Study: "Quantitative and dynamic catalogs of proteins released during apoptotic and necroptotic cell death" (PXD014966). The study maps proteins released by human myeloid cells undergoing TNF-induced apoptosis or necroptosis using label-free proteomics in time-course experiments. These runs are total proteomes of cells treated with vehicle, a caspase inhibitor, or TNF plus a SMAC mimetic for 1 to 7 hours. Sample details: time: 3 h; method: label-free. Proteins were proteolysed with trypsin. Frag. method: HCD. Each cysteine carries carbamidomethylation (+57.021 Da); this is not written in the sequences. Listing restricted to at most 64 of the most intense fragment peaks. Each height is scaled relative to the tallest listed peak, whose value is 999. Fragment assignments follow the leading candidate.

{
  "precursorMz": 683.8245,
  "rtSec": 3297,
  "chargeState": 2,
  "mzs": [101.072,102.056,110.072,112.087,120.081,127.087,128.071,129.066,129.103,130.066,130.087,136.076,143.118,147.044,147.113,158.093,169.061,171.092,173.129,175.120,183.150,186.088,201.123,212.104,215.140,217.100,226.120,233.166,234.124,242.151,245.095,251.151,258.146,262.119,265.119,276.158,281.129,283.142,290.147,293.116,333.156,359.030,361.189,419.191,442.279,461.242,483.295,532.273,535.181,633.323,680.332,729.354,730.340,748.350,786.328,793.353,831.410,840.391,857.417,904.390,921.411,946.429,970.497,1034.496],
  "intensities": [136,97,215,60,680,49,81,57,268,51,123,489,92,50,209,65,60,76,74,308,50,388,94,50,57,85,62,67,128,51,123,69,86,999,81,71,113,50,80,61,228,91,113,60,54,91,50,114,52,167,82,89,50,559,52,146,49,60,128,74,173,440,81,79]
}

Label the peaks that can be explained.
175.120 y1 +R
290.147 y2 +D
419.191 y3 +E
532.273 y4 +I
793.353 y6 +NM(ox)
921.411 y7 +Q
1034.496 y8 +L
186.088 b2 +AN
333.156 b3 +F
729.354 y6-CH4SO
857.417 y7-CH4SO
904.390 y7-NH3
970.497 y8-CH4SO
169.061 b2-NH3
158.093 a2
101.072 immonium Q
102.056 immonium E
112.087 immonium R-NH3
120.081 immonium F

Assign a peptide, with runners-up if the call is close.
ANFLQNM(ox)IEDR
Probability correct: 0.99

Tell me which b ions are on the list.
b2 and b3.

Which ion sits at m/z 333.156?
m/z 333.156: b3, the first 3 residues (ANF), charge 1+.

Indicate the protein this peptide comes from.
Protein transport protein Sec24A (SEC24A, O95486), residues 1063 to 1073.

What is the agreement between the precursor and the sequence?
The theoretical value, m/z 683.8246, yields a relative error of -0.2 ppm.